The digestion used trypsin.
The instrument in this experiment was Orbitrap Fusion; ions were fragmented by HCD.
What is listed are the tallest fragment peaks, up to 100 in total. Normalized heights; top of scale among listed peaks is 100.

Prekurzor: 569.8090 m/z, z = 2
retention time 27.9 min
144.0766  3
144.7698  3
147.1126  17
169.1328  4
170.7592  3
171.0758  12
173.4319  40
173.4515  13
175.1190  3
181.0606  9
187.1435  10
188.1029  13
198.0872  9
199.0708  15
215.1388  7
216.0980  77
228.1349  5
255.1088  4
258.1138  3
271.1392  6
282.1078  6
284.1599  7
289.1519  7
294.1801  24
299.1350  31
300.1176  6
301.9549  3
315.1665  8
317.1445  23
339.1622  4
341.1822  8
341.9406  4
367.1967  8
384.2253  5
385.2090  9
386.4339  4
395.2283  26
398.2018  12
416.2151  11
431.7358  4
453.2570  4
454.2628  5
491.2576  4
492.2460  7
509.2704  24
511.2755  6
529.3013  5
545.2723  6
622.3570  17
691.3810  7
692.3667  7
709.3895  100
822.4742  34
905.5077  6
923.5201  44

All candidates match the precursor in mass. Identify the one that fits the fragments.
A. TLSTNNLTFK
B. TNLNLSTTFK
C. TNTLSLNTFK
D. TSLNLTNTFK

C, TNTLSLNTFK. Matched b and y fragment ions: 5 for A, 5 for B, 10 for C and 6 for D.

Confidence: confident
Labelled peaks:
  147.1126 y(1)
  294.1801 y(2)
  395.2283 y(3)
  509.2704 y(4)
  622.3570 y(5)
  709.3895 y(6)
  822.4742 y(7)
  923.5201 y(8)
  216.0980 b(2)
  317.1445 b(3)
  491.2576 y(4)-H2O
  492.2460 y(4)-NH3
  691.3810 y(6)-H2O
  692.3667 y(6)-NH3
  905.5077 y(8)-H2O
  453.2570 y(8)-H2O++
  198.0872 b(2)-H2O
  199.0708 b(2)-NH3
  299.1350 b(3)-H2O
  300.1176 b(3)-NH3
  188.1029 a(2)
  289.1519 a(3)
  187.1435 int. TL-CO
  215.1388 int. TL
  228.1349 int. LN
  315.1665 int. SLN
  416.2151 int. NTLS